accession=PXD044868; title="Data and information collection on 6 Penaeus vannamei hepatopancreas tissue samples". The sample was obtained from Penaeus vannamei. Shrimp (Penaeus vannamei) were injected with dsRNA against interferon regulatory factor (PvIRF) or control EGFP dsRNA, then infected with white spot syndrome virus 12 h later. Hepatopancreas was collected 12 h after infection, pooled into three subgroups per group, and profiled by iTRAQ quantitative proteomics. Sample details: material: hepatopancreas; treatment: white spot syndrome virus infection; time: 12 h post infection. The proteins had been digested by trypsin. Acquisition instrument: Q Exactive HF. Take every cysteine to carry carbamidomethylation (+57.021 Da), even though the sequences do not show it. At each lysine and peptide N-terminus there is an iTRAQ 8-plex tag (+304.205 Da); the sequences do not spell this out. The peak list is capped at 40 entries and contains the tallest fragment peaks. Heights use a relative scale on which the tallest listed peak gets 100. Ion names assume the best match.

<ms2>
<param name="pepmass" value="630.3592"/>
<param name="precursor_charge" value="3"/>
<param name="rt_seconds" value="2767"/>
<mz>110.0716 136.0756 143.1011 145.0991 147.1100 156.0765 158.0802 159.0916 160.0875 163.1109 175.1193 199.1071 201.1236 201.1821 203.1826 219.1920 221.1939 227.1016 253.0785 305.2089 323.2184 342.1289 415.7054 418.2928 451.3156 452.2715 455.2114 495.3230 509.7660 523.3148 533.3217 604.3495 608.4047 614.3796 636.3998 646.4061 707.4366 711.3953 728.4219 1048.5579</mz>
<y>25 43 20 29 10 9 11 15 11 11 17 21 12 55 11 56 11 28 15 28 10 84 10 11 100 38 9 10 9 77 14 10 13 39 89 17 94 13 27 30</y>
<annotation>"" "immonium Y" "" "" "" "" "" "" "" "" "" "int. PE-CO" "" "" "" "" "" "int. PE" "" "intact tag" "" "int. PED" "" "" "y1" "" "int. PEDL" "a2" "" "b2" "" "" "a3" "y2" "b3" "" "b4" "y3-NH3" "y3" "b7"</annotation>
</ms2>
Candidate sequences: {"FALAPEDLNYK": "confident"}
Bond coverage: 7 of 10
From protein: Glucosylceramidase (C7M84_018093, A0A423SIH3)
Residues: 177-187